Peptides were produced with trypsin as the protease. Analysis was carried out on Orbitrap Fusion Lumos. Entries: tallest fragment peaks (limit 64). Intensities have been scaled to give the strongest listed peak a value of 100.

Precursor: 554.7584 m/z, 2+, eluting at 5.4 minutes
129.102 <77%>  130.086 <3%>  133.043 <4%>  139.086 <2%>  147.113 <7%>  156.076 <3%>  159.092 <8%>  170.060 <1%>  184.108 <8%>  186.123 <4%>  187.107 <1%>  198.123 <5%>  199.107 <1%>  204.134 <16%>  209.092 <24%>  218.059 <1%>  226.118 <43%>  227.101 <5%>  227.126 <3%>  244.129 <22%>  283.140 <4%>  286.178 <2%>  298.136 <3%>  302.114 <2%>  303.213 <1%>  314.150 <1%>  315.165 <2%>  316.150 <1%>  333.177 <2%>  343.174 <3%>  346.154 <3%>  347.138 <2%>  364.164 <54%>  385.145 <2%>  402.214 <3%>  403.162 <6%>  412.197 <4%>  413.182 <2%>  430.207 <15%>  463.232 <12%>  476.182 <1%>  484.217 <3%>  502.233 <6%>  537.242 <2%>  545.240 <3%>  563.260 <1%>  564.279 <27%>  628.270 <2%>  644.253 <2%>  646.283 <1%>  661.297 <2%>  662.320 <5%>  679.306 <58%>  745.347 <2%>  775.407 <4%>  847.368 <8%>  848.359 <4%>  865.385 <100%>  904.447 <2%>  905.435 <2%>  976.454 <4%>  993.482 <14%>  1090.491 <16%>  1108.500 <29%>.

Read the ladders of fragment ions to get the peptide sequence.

Charge 2+ and m/z 554.7584 put the neutral mass of the precursor at 1107.502 Da.

y ladder, starting at 19.018 for water plus a proton, read from the C-terminus:
y1 147.113: +128.095 = K
y2 204.134: +57.021 = G
y3 364.164: +160.030 = C(+57.02)
y4 463.232: +99.068 = V
y5 564.279: +101.047 = T
y6 679.306: +115.027 = D
y7 865.385: +186.079 = W
y8 993.482: +128.097 = K
Last y ion to whole peptide (MH+): 115.03 = D

b series, read from the N-terminus, beginning at a proton (1.007):
b2 244.129: +243.122 = a gap, perhaps D + K, or R + S
b3 430.207: +186.078 = W
b5 646.283: +216.076 = a gap, perhaps D + T, or E + S
b6 745.347: +99.064 = V
MH+ - H2O - last b ion: 345.15 = a gap (residues unknown)

The peptide matched here is DKWDTVC(cam)GK; its mass is calculated as 1107.502 Da.

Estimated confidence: very strong
Interpreted peaks: 865.385 is y7; 129.102 is y1-H2O; 679.306 is y6; 364.164 is y3; 226.118 is b2-H2O; 1108.500 is precursor; 564.279 is y5; 244.129 is b2; 204.134 is y2; 430.207 is b3; 993.482 is y8; 463.232 is y4; 159.092 is W immonium; 847.368 is y7-H2O; 147.113 is y1; 403.162 is int WDT; 227.101 is b2-NH3; 848.359 is y7-NH3; 133.043 is C(cam) immonium; 976.454 is y8-NH3; 186.123 is y2-H2O; 412.197 is b3-H2O; 402.214 is a3; 298.136 is int DTV-H2O; 346.154 is y3-H2O; 130.086 is y1-NH3; 661.297 is y6-H2O; 302.114 is int WD; 628.270 is b5-H2O; 347.138 is y3-NH3; 745.347 is b6; 413.182 is b3-NH3; 476.182 is int DTVC(cam); 316.150 is int DTV; 646.283 is b5; 187.107 is y2-NH3; 218.059 is int C(cam)G